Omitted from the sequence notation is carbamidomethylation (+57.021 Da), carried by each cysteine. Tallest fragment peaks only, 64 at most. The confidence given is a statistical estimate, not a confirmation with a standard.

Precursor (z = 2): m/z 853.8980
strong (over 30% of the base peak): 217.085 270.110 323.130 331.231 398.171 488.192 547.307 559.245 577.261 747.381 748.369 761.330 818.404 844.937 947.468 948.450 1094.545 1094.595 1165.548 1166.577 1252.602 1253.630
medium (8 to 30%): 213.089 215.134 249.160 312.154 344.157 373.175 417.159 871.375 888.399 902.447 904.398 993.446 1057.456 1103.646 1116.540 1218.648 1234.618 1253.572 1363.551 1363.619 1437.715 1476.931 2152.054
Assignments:
* 331.23 = y3 +AIK
* 547.31 = y5 +TD
* 747.38 = y7 +AE
* 947.47 = y9 +EA
* 1094.55 = y10 +F
* 1252.60 = y12 +SA
* 270.11 = b3 +GPD
* 1234.62 = y12-H2O
* 1363.62 = y13-NH3
* 871.38 = b9-H2O
* 344.16 = internal-GQSA
* 417.16 = internal-AETD
Ranked matches: {"GPDGQSAFEAAETDAIK": "good, 90%"}
Precursor error: +1.1 ppm
Neutral mass: 1705.781 Da
Order not fixed by the main ion series: G1-D3, G4-Q5, S6-A7, E9-A10, A11-E12, T13-D14, A15-K17

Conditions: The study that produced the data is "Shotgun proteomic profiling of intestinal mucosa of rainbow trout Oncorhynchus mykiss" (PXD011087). Taxonomy: Oncorhynchus mykiss. Proteins were subjected to digestion with trypsin. Instrument = TripleTOF 5600.